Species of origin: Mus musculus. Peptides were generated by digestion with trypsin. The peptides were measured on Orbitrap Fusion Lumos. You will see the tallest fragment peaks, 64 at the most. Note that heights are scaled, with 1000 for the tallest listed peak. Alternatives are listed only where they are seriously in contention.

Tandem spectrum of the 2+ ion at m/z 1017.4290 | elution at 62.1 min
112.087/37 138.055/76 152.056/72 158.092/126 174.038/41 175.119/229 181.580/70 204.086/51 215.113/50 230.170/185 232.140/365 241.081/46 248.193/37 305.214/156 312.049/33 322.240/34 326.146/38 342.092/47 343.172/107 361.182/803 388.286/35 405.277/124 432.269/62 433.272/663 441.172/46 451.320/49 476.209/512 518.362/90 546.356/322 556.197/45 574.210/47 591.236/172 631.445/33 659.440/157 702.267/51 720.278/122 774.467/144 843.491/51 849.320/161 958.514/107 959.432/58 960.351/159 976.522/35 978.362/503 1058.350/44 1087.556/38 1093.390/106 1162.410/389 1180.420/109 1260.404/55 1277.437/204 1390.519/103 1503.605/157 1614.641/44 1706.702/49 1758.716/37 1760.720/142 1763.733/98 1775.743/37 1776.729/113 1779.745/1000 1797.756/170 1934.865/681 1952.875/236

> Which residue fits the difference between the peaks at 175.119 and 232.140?
The step is 57.021; glycine (G) has residue mass 57.021 and matches it.

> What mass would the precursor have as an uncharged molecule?
With 1.00728 as the proton mass, (m/z − 1.00728) × 2 = 2032.843 Da.

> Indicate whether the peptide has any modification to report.
Yes. Modification(s): a TMTpro tag on the N-terminus and phosphorylation on S5.

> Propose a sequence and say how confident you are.
[+304.2071]-QLLDS[+79.9663]DEEEDDEGR
How sure: near certain

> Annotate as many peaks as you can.
361.18: y3; 433.27: b1; 476.21: y4; 978.36: y8; 1162.41: y10-H3PO4; 232.14: y2; 546.36: b2; 175.12: y1; 1277.44: y11-H3PO4; 591.24: y5; 849.32: y7; 960.35: y8-H2O; 659.44: b3; 1503.61: y13-H3PO4; 305.21: cleaved tag; 774.47: b4; 158.09: y1-NH3; 405.28: a1; 720.28: y6; 343.17: y3-H2O; 958.51: b6-H3PO4; 1093.39: y9; 1390.52: y12-H3PO4; 518.36: a2; 843.49: b5-H3PO4; 702.27: y6-H2O; 215.11: y2-NH3; 574.21: y5-NH3; 1087.56: b7-H3PO4; 112.09: immonium R-NH3; 631.45: a3

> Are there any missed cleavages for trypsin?
It has none.

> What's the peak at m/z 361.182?
That peak, m/z 361.182, is y3: the last 3 residues (EGR), charge 1+.

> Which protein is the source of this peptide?
Protein timeless homolog (Timeless, Q9R1X4), residues 1161 to 1174.

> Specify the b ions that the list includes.
b1, b2, b3 and b4.